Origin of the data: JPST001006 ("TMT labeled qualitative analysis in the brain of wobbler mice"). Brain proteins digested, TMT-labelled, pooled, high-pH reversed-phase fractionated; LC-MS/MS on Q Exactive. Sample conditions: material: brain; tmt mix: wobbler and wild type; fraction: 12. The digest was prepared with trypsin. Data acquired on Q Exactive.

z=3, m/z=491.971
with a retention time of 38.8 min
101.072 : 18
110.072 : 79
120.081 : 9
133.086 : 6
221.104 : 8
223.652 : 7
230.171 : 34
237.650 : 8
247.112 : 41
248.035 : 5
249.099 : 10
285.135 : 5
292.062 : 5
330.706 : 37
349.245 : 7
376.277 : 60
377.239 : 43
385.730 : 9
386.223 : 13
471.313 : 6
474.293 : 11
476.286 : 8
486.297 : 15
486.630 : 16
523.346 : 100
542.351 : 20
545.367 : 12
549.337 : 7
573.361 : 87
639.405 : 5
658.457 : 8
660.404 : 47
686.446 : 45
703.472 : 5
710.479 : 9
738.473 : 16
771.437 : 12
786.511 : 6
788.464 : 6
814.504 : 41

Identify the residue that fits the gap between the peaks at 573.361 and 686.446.
A residue mass of 113.084, that of leucine or isoleucine (L/I), matches the observed gap of 113.085.

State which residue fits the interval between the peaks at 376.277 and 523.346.
The residue mass of phenylalanine (F) is 147.068, which matches the gap of 147.069.

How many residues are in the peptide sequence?
8 amino acid residues.

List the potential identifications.
(+229.16)-FPVIQHFK(+229.16)
How sure: high
Close rivals: n/a

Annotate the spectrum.
376.28 y(1), 523.35 y(2), 660.40 y(3), 330.71 y(3)++, 788.46 y(4), 549.34 y(7)++, 377.24 b(1), 474.29 b(2), 573.36 b(3), 686.45 b(4), 814.50 b(5), 476.29 b(6)++, 771.44 y(4)-NH3, 386.22 y(4)-NH3++, 349.25 a(1), 545.37 a(3), 786.51 a(5), 486.30 parent-NH3+++, 285.14 internal-HF, 101.07 immonium Q, 110.07 immonium H, 120.08 immonium F, 230.17 tag ion, 486.63 parent-NH3+++ iso1

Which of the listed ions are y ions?
y1, y2, y3, y4 and y7.